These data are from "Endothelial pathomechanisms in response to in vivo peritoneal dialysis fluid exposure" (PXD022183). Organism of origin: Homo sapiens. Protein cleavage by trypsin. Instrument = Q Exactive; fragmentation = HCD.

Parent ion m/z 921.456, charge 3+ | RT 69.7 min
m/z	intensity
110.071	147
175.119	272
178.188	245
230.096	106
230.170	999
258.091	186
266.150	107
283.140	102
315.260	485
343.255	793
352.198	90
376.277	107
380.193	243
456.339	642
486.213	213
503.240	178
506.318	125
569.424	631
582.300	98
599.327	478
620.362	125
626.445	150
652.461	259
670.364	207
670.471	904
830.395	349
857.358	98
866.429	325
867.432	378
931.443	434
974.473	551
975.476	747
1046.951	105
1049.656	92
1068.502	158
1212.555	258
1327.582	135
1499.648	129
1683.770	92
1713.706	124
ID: (+229.16)-ILITPPANPC(+57.02)EDGSHTC(+57.02)APAGQAR, 99%
Modified residues: a TMT 6/10/11-plex tag on the N-terminus, carbamidomethylation on C10 and carbamidomethylation on C17; Calculated mass: 2761.3479 Da; Intensity explained: 71%; Bonds covered: 13 of 23; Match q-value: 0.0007; Source protein: Nidogen-2 (NID2, Q14112); Protein positions: 843-866; Species: Homo sapiens; Specificity: one end was not made by the enzyme; Stretches of unproven order: P5-N8, P9-E11, G13-S14, P19-A23
Fragment annotation:
110.071	immonium H
175.119	y1
230.096	internal PC(+57.02)-28
230.170	whole tag
258.091	internal PC(+57.02)
266.150	internal PPA
283.140	internal PAN
315.260	a1
343.255	b1
380.193	internal PPAN
456.339	b2
569.424	b3
582.300	y6-17
599.327	y6
652.461	b4-18
670.364	y7
670.471	b4
830.395	y8
857.358	y16^2
931.443	y9
1046.951	y20^2
1049.656	b8
1068.502	y10
1212.555	y12
1327.582	y13
1713.706	y16